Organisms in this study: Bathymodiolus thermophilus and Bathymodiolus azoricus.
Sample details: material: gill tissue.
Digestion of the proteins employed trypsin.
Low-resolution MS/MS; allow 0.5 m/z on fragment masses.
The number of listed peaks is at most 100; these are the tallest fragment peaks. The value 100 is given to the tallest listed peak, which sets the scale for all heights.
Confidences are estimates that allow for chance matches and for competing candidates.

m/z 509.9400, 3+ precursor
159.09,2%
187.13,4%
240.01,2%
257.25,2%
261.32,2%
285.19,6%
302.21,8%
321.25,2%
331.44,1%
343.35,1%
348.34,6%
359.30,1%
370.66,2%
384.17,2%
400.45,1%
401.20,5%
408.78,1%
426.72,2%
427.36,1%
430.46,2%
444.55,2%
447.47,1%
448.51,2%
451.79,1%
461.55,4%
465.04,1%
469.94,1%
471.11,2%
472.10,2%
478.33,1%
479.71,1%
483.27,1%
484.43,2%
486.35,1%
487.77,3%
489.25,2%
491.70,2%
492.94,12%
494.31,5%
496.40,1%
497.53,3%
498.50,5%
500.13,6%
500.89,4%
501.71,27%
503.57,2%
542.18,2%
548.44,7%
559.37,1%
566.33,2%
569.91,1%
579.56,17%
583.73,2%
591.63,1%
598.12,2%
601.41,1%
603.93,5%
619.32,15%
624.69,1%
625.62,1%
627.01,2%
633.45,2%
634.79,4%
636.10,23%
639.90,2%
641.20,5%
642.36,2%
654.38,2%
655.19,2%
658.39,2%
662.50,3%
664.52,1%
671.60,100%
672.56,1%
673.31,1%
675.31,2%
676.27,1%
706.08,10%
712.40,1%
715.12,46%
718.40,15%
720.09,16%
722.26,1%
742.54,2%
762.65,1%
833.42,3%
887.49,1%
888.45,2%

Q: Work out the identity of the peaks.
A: {"y_4": 494.31, "y_10^2": 579.56, "y_11^2 +L": 636.10, "y_12^2 +A": 671.60, "y_13^2 +S": 715.12, "b_2 +VS": 187.13, "y_13-H2O^2": 706.08}

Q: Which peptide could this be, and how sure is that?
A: VSALSKDDAFYIAK
Match confidence: near certain

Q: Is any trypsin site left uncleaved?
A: Count: 1. Location: after K6.

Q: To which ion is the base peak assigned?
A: m/z 671.60 is assigned as y_12^2, that is, the last 12 residues (ALSKDDAFYIAK), charge 2+.